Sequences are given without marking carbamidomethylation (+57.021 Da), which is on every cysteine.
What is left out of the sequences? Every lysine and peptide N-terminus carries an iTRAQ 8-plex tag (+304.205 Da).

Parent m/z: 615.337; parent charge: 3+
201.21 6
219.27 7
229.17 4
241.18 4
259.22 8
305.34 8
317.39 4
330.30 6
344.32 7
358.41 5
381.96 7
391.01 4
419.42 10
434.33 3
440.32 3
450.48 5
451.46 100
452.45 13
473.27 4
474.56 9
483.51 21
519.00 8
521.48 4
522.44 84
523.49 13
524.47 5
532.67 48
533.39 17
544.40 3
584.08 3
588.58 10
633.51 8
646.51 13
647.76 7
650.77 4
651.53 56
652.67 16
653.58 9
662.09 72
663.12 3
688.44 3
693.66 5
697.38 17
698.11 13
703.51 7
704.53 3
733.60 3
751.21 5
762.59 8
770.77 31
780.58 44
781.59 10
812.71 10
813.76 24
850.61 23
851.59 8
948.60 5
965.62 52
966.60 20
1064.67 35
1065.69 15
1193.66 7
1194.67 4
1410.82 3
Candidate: NLNGFDVEEAK
P(correct): 0.99
Molecular formula: C67[13C]14H130N20[15N]2O26 | Monoisotopic mass: 1842.9937 Da | Intensity explained: 76% | Protein: Cell division cycle protein 20 homolog (Cdc20, Q62623) | Protein positions: 119-129 | Stretches of unproven order: L2-N3
Fragment ions: 391.01 y4(2+), 419.42 b1, 434.33 y1-17, 440.32 y5(2+), 451.46 y1, 452.45 y1 isotope, 474.56 b6-18(2+), 483.51 b6(2+), 522.44 y2, 523.49 y2 isotope, 532.67 b7(2+), 588.58 b8-18(2+), 633.51 y3-18, 646.51 b3, 651.53 y3, 652.67 y3 isotope, 662.09 b9(2+), 688.44 b10-18(2+), 697.38 b10(2+), 703.51 b4, 762.59 y4-18, 780.58 y4, 781.59 y4 isotope, 850.61 b5, 851.59 b5 isotope, 948.60 b6-17, 965.62 b6, 966.60 b6 isotope, 1064.67 b7, 1065.69 b7 isotope, 1193.66 b8, 1194.67 b8 isotope

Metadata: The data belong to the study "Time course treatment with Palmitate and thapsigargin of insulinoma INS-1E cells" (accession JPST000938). This sample is of Rattus rattus origin. The sample: material: INS-1E insulinoma cells; strain: INS-1E. For digestion, trypsin was used. Note that the data were acquired on LTQ Orbitrap Velos with CID fragmentation. Expect fragment mass errors of up to 0.5 m/z.